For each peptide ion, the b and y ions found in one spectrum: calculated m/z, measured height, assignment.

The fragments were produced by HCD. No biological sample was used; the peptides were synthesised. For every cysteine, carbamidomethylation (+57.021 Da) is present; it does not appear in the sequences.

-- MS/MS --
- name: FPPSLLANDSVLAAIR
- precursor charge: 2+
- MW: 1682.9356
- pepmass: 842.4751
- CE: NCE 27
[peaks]
mz 768.941 abund 999 <y15^2+>
mz 1439.822 abund 689 <y14>
mz 1029.569 abund 220 <y10>
mz 245.128 abund 210 <b2>
mz 1142.653 abund 200 <y11>
mz 720.414 abund 160 <y14^2+>
mz 958.532 abund 160 <y9>
mz 655.381 abund 90 <b6>
mz 542.297 abund 80 <b5>
mz 729.462 abund 80 <y7>
mz 1255.737 abund 70 <y12>
mz 175.119 abund 50 <y1>
mz 430.277 abund 50 <y4>
mz 726.419 abund 50 <b7>
mz 1342.769 abund 50 <y13>
mz 359.240 abund 40 <y3>
mz 429.213 abund 30 <b4>
mz 543.361 abund 30 <y5>
mz 844.489 abund 30 <y8>

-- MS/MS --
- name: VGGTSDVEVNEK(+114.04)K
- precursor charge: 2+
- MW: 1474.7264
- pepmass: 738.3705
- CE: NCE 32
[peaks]
mz 860.447 abund 999 <y6>
mz 1074.543 abund 849 <y8>
mz 632.336 abund 729 <y4>
mz 731.405 abund 649 <y5>
mz 1161.575 abund 619 <y9>
mz 959.516 abund 569 <y7>
mz 389.251 abund 549 <y2>
mz 517.225 abund 270 <b6>
mz 214.119 abund 220 <b3>
mz 518.293 abund 220 <y3>
mz 157.097 abund 210 <b2>
mz 315.166 abund 190 <b4>
mz 1376.665 abund 180 <y12>
mz 147.113 abund 140 <y1>
mz 688.836 abund 130 <y12^2+>
mz 581.291 abund 110 <y9^2+>
mz 1262.622 abund 90 <y10>
mz 402.198 abund 80 <b5>
mz 1319.644 abund 80 <y11>
mz 616.294 abund 70 <b7>
mz 631.815 abund 60 <y10^2+>
mz 660.326 abund 60 <y11^2+>
mz 745.336 abund 50 <b8>
mz 1329.628 abund 40 <b12>

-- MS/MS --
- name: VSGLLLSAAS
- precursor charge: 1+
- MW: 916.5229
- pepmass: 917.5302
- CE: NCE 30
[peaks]
mz 470.297 abund 999 <b5>
mz 357.213 abund 759 <b4>
mz 583.381 abund 310 <b6>
mz 741.451 abund 200 <b8>
mz 244.129 abund 170 <b3>
mz 812.488 abund 130 <b9>
mz 670.413 abund 120 <b7>
mz 448.240 abund 110 <y5>
mz 187.108 abund 90 <b2>
mz 248.124 abund 50 <y3>
mz 561.324 abund 50 <y6>

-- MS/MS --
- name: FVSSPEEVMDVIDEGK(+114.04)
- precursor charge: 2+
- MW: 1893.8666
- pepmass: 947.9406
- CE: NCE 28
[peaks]
mz 1474.673 abund 999 <y12>
mz 247.144 abund 899 <b2>
mz 562.247 abund 899 <y4>
mz 737.840 abund 859 <y12^2+>
mz 318.177 abund 759 <y2>
mz 1020.467 abund 689 <y8>
mz 675.331 abund 679 <y5>
mz 889.426 abund 519 <y7>
mz 1648.737 abund 410 <y14>
mz 1119.535 abund 390 <y9>
mz 261.156 abund 370 <y1>
mz 334.176 abund 260 <b3>
mz 774.399 abund 260 <y6>
mz 781.356 abund 230 <y13^2+>
mz 447.220 abund 190 <y3>
mz 1248.578 abund 180 <y10>
mz 421.208 abund 130 <b4>
mz 647.304 abund 120 <b6>

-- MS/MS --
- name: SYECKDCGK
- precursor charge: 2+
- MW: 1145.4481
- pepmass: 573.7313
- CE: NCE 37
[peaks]
mz 364.165 abund 999 <y3>
mz 896.360 abund 889 <y7>
mz 479.192 abund 699 <y4>
mz 767.317 abund 679 <y6>
mz 147.113 abund 529 <y1>
mz 251.103 abund 529 <b2>
mz 204.134 abund 420 <y2>
mz 384.162 abund 350 <y6^2+>
mz 607.287 abund 320 <y5>
mz 530.215 abund 260 <y8^2+>
mz 240.100 abund 150 <y4^2+>
mz 448.684 abund 130 <y7^2+>

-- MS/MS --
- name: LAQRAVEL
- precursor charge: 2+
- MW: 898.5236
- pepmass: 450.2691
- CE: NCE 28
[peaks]
mz 768.436 abund 999 <b7>
mz 639.394 abund 979 <b6>
mz 715.410 abund 889 <y6>
mz 786.447 abund 809 <y7>
mz 132.102 abund 470 <y1>
mz 185.128 abund 290 <b2>
mz 540.325 abund 270 <b5>
mz 587.351 abund 120 <y5>
mz 469.288 abund 110 <b4>
mz 384.722 abund 100 <b7^2+>
mz 261.145 abund 90 <y2>
mz 270.666 abund 70 <b5^2+>
mz 320.200 abund 70 <b6^2+>
mz 393.727 abund 20 <y7^2+>
mz 313.187 abund 10 <b3>
mz 358.208 abund 10 <y6^2+>
mz 360.213 abund 10 <y3>

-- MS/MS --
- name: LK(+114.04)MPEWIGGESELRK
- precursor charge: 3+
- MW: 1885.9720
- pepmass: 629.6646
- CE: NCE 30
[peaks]
mz 875.458 abund 999 <y8>
mz 899.444 abund 390 <b6>
mz 766.382 abund 380 <y13^2+>
mz 700.862 abund 330 <y12^2+>
mz 713.365 abund 270 <b5>
mz 438.233 abund 170 <y8^2+>
mz 818.437 abund 170 <y7>
mz 487.270 abund 150 <b3>
mz 632.373 abund 140 <y5>
mz 988.542 abund 130 <y9>
mz 494.775 abund 90 <y9^2+>
mz 356.229 abund 80 <b2>
mz 450.226 abund 70 <b6^2+>
mz 409.722 abund 60 <y7^2+>
mz 587.814 abund 60 <y10^2+>
mz 887.451 abund 60 <y14^2+>
mz 147.113 abund 50 <y1>
mz 416.298 abund 50 <y3>
mz 761.415 abund 40 <y6>
mz 316.690 abund 30 <y5^2+>
mz 1012.528 abund 30 <b7>
mz 357.186 abund 20 <b5^2+>
mz 506.768 abund 20 <b7^2+>
mz 545.341 abund 20 <y4>
mz 652.336 abund 20 <y11^2+>
mz 1069.550 abund 20 <b8>
mz 1174.621 abund 20 <y10>
mz 303.214 abund 10 <y2>
mz 381.211 abund 10 <y6^2+>
mz 1400.717 abund 10 <y12>

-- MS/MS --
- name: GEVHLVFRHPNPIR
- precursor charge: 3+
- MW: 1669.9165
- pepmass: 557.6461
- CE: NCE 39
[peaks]
mz 624.870 abund 999 <y10^2+>
mz 568.328 abund 709 <y9^2+>
mz 175.119 abund 500 <y1>
mz 693.399 abund 470 <y11^2+>
mz 596.352 abund 440 <y5>
mz 187.071 abund 250 <b2>
mz 385.256 abund 200 <y3>
mz 733.410 abund 200 <y6>
mz 518.794 abund 180 <y8^2+>
mz 423.199 abund 150 <b4>
mz 742.933 abund 110 <y12^2+>
mz 499.299 abund 100 <y4>
mz 212.103 abund 80 <b4^2+>
mz 536.283 abund 70 <b5>
mz 445.259 abund 60 <y7^2+>
mz 298.679 abund 50 <y5^2+>
mz 367.209 abund 50 <y6^2+>
mz 635.351 abund 40 <b6>
mz 643.841 abund 40 <b11^2+>
mz 538.293 abund 30 <b9^2+>
mz 1075.580 abund 30 <b9>
mz 286.140 abund 20 <b3>
mz 288.203 abund 20 <y2>
mz 469.764 abund 20 <b8^2+>
mz 938.521 abund 20 <b8>

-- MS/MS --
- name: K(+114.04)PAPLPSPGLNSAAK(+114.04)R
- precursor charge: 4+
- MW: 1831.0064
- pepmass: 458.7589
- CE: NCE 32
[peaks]
mz 514.286 abund 999 <y9^2+>
mz 621.372 abund 949 <b5>
mz 411.235 abund 759 <b3>
mz 488.294 abund 659 <y3>
mz 508.288 abund 460 <b4>
mz 646.363 abund 460 <y5>
mz 760.406 abund 460 <y6>
mz 559.331 abund 350 <y4>
mz 930.512 abund 300 <y8>
mz 557.802 abund 160 <y10^2+>
mz 175.119 abund 150 <y1>
mz 417.257 abund 150 <y2>
mz 873.490 abund 150 <y7>
mz 254.648 abund 140 <b4^2+>
mz 1027.564 abund 140 <y9>
mz 340.198 abund 120 <b2>
mz 606.328 abund 90 <y11^2+>
mz 805.457 abund 60 <b7>
mz 437.249 abund 50 <y7^2+>
mz 359.716 abund 40 <b6^2+>
mz 1114.596 abund 40 <y10>
mz 380.707 abund 30 <y6^2+>
mz 244.651 abund 20 <y3^2+>
mz 323.685 abund 20 <y5^2+>